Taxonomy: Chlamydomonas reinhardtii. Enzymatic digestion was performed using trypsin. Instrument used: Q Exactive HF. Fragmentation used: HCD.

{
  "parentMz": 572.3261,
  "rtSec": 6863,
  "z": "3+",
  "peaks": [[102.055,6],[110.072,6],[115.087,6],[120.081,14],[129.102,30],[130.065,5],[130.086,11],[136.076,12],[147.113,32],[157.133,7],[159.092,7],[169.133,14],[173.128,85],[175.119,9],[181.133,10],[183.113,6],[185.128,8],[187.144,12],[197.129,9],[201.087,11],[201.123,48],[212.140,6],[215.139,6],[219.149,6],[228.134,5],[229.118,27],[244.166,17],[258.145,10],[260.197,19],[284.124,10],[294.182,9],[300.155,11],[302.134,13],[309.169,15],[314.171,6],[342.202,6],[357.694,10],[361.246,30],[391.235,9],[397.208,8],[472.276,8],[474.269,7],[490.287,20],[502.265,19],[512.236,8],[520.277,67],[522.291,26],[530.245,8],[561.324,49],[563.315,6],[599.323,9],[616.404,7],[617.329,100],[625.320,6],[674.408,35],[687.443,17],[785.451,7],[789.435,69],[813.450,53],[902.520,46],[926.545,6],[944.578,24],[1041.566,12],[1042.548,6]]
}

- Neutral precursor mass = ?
  1713.956 Da, i.e. (m/z − 1.00728) × 3.

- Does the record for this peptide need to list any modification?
  No, none to report.

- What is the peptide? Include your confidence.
  KYVEPPVLDLAETLK (almost certain)

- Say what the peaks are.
  102.055 imm(E), 129.102 y1-H2O, 130.086 y1-NH3, 136.076 imm(Y), 147.113 y1, 157.133 internal LA-CO, 169.133 internal PV-CO, 185.128 internal LA, 187.144 internal TL-CO, 197.129 internal PV, 201.087 internal AE, 201.123 internal VE-CO, 215.139 internal TL, 229.118 internal VE, 260.197 y2, 284.124 internal AET-H2O, 294.182 internal PPV, 300.155 internal DLA, 302.134 internal AET, 309.169 b5^2, 314.171 internal LAE, 342.202 internal LDL, 357.694 b6^2, 361.246 y3, 391.235 b3, 472.276 y4-H2O, 490.287 y4, 502.265 b4-H2O, 520.277 b4, 522.291 internal PPVLD, 561.324 y5, 599.323 b5-H2O, 617.329 b5, 674.408 y6, 785.451 a7, 789.435 y7, 813.450 b7, 902.520 y8, 1041.566 b9

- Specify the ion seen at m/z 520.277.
  The peak at m/z 520.277 comes from b4, that is, the first 4 residues (KYVE), charge 1+.

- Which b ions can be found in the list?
  b3, b4, b5, b6, b7 and b9.

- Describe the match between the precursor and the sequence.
  The expected m/z is 572.3257, making the error +0.7 ppm.